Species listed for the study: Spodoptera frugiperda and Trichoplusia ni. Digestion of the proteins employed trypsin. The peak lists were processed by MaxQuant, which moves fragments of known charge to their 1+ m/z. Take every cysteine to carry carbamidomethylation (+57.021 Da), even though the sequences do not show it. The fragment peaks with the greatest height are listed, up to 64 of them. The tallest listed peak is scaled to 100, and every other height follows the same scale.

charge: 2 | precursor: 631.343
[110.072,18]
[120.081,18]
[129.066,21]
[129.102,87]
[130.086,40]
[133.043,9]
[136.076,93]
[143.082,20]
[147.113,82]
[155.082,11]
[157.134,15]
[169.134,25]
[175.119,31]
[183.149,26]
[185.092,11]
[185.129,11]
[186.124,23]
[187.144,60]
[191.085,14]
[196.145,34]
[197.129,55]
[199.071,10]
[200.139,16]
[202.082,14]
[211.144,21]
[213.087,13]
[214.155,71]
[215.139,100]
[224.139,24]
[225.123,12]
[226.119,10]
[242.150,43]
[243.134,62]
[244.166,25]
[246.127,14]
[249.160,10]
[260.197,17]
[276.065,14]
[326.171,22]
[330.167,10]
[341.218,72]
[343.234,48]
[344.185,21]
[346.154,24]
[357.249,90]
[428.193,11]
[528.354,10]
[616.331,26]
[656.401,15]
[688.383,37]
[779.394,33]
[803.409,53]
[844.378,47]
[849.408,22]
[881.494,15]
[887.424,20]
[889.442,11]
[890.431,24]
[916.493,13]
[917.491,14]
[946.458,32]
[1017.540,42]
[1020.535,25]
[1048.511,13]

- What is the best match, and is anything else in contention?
  QIIQYSGDPLK - 99%

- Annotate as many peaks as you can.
  136.076 = immonium Y, 357.249 = y3, 129.102 = y1-H2O, 147.113 = y1, 214.155 = a2, 242.150 = b2, 130.086 = y1-NH3, 779.394 = y7, 616.331 = y6, 1020.535 = y9, 890.431 = y8-NH3, 224.139 = b2-H2O, 326.171 = int(DPL), 887.424 = b8-H2O, 260.197 = y2, 225.123 = b2-NH3, 889.442 = y8-H2O

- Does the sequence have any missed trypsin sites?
  No missed sites.